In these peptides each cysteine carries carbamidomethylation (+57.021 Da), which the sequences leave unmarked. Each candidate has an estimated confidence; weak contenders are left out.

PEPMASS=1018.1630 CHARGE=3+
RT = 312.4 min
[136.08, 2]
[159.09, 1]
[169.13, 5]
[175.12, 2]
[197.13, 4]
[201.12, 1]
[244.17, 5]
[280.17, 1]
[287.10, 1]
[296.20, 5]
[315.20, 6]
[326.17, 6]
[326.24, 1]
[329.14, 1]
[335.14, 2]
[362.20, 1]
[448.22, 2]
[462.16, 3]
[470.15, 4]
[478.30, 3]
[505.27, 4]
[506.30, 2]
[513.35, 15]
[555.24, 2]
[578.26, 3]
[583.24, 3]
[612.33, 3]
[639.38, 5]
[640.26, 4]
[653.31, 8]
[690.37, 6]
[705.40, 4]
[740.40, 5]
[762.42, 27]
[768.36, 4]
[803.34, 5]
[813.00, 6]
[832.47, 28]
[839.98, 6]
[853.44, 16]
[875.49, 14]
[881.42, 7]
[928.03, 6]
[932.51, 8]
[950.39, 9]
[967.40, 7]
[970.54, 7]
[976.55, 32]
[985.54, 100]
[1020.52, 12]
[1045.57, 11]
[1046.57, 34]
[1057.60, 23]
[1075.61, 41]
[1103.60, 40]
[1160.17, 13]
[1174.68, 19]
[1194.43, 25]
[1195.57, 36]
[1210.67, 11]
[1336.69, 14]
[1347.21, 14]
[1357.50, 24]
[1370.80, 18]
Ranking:
* EAGDDIGYEDEYPVEPVVVTIGNYIAPK, 90%
Modified residues: none
Molecular formula: C138H206N30O48
Precursor error: +2.3 ppm
Share of listed intensity explained: 53%
Bonds covered: 12 of 27
Protein: Coatomer subunit gamma (BN1205_020600, B6KDL6)
Residues: 905-932
Marked peaks:
| m/z | ion |
|---|---|
| 136.08 | Y immonium |
| 169.13 | int. PV-28 |
| 197.13 | int. PV |
| 201.12 | int. VT |
| 244.17 | y2 |
| 296.20 | int. PVV |
| 315.20 | y3 |
| 326.17 | int. PVE |
| 448.22 | int. IGNY |
| 470.15 | b5-18 |
| 583.24 | b6-18 |
| 640.26 | b7-18 |
| 705.40 | y6 |
| 762.42 | y7 |
| 839.98 | y16-17^2+ |
| 875.49 | y8 |
| 950.39 | b9 |
| 976.55 | y9 |
| 985.54 | y18-18^2+ |
| 1057.60 | y10-18 |
| 1075.61 | y10 |
| 1174.68 | y11 |
| 1194.43 | b11 |
| 1357.50 | b12 |
| 1370.80 | y13 |

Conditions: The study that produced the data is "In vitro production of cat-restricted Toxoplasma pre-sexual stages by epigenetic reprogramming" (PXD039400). Species in the dataset: Homo sapiens and Toxoplasma gondii RH. Experimental condition: strain: RH AP2XII-1 mAID / AP2XI-2 mAID; material: infected human foreskin fibroblast cells; genotype: AP2XII-1 and AP2XI-2 conditional double knockdown (auxin-inducible degron); treatment: indole-3-acetic acid (AP2 depletion); time: 48 h; medium: DMEM with 10% fetal bovine serum. Digestion of the proteins employed trypsin. Acquired on Q Exactive HF.